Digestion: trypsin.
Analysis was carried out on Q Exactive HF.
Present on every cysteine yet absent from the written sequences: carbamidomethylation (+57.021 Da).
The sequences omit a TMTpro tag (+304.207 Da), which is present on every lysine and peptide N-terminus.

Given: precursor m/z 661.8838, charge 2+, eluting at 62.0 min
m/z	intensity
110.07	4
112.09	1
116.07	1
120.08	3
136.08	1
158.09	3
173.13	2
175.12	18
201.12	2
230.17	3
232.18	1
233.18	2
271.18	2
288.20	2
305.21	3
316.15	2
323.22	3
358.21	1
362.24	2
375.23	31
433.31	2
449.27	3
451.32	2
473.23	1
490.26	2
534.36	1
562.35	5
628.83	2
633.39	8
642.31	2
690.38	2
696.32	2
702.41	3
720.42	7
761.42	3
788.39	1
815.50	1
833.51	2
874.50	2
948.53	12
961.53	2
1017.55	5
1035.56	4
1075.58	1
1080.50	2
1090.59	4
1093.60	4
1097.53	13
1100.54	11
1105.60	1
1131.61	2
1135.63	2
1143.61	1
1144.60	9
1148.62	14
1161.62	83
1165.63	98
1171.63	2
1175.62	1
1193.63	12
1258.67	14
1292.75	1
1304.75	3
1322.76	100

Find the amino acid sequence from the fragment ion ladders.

The precursor m/z of 661.8838 at charge 2+ translates to a neutral mass of 1321.753 Da.

Series: y; read from: C-terminus; start: water plus a proton (19.018):
y1 175.12: +156.10 = R
y2 288.20: +113.08 = L/I
y3 375.23: +87.03 = S
y4 490.26: +115.03 = D
y6 690.38: +200.12 = a gap (could be L/I + S, or T + V, in either order)
y7 761.42: +71.04 = A
y8 874.50: +113.08 = L/I
y9 961.53: +87.03 = S
Going from the last y ion to the whole peptide (MH+): 361.23 = G with the terminal +304.21

b-ion ladder, read starting at the N-terminus, from a single proton (1.007):
b1 362.24: +361.23 = G with the terminal +304.21
b2 449.27: +87.03 = S
b3 562.35: +113.08 = L/I
b4 633.39: +71.04 = A
b5 720.42: +87.03 = S
b6 833.51: +113.09 = L/I
b7 948.53: +115.02 = D
b8 1035.56: +87.03 = S
Interval from the last b ion to the full peptide (MH+ less H2O): 269.19 = a gap (could be L/I + R, in either order)

The match is the peptide GSLASLDSLR. Its calculated mass is 1321.753 Da. The masses do not tell L from I, so that choice is not read from the ladders.

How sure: 0.99
What each peak is:
- 112.09: immonium R-NH3
- 158.09: y(1)-NH3
- 175.12: y(1)
- 271.18: y(2)-NH3
- 288.20: y(2)
- 305.21: whole tag
- 316.15: int(SLD)
- 358.21: y(3)-NH3
- 362.24: b(1)
- 375.23: y(3)
- 449.27: b(2)
- 473.23: y(4)-NH3
- 490.26: y(4)
- 534.36: a(3)
- 562.35: b(3)
- 633.39: b(4)
- 690.38: y(6)
- 702.41: b(5)-H2O
- 720.42: b(5)
- 761.42: y(7)
- 815.50: b(6)-H2O
- 833.51: b(6)
- 874.50: y(8)
- 948.53: b(7)
- 961.53: y(9)
- 1017.55: b(8)-H2O
- 1035.56: b(8)
- 1322.76: precursor